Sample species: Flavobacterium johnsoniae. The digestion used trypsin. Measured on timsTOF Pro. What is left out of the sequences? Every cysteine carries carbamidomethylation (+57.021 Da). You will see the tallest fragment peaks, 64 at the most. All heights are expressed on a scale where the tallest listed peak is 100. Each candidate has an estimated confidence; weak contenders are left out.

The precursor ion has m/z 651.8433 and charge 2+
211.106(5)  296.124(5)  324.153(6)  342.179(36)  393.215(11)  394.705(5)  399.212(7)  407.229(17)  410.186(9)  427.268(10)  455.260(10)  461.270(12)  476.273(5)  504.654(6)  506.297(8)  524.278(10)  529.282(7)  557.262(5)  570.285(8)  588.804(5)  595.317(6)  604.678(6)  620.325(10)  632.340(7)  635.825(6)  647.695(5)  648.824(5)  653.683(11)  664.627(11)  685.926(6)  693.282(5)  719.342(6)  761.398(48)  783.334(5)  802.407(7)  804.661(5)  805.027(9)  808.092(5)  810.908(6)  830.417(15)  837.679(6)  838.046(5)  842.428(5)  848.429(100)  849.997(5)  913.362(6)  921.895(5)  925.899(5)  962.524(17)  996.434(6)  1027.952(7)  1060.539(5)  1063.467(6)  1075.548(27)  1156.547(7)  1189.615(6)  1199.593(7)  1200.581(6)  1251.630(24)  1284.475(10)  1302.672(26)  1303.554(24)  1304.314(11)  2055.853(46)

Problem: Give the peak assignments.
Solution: 461.270 is y4, 761.398 is y7 +GGW, 848.429 is y8 +S, 1075.548 is y10 +NI, 1189.615 is y11 +N, 342.179 is b3 +INN, 455.260 is b4 +I, 842.428 is b8, 830.417 is y8-H2O, 529.282 is y10-H2O++, 211.106 is b2-NH3, 524.278 is b5-H2O, 427.268 is a4

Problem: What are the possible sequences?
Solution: {"INNISGGWNLSK": 0.99}